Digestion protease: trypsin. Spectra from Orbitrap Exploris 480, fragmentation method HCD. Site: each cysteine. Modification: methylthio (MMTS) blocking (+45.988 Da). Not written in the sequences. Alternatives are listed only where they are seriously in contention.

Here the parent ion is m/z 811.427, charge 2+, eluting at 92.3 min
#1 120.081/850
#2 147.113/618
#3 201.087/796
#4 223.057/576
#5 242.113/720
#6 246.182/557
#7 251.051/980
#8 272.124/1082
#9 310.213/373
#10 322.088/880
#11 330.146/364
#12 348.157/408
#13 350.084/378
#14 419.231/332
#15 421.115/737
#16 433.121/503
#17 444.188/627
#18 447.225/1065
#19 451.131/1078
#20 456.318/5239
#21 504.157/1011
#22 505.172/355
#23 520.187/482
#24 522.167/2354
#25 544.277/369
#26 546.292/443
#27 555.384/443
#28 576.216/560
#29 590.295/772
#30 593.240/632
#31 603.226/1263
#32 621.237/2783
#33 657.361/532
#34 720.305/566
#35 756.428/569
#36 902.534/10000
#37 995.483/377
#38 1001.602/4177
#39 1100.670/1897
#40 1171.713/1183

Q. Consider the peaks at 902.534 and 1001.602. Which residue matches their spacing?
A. The observed gap, 99.068, agrees with the residue mass of valine (V), 99.068.

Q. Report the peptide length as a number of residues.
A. Its length is 15 residues.

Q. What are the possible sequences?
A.
1. TCAEAVVPSYVPIVK, probability 0.99

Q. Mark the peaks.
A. 147.113 is y1 +K | 246.182 is y2 +V | 456.318 is y4 +PI | 555.384 is y5 +V | 902.534 is y8 +PSY | 1001.602 is y9 +V | 1100.670 is y10 +V | 1171.713 is y11 +A | 251.051 is b2 +TC | 322.088 is b3 +A | 451.131 is b4 +E | 522.167 is b5 +A | 621.237 is b6 +V | 720.305 is b7 +V | 433.121 is b4-H2O | 504.157 is b5-H2O | 603.226 is b6-H2O | 223.057 is a2 | 593.240 is a6 | 201.087 is int(AE) | 272.124 is int(AEA) | 310.213 is int(VPI) | 330.146 is int(PSY-H2O) | 348.157 is int(PSY) | 350.084 is int(CAE) | 447.225 is int(VPSY) | 544.277 is int(PSYVP) | 657.361 is int(PSYVPI)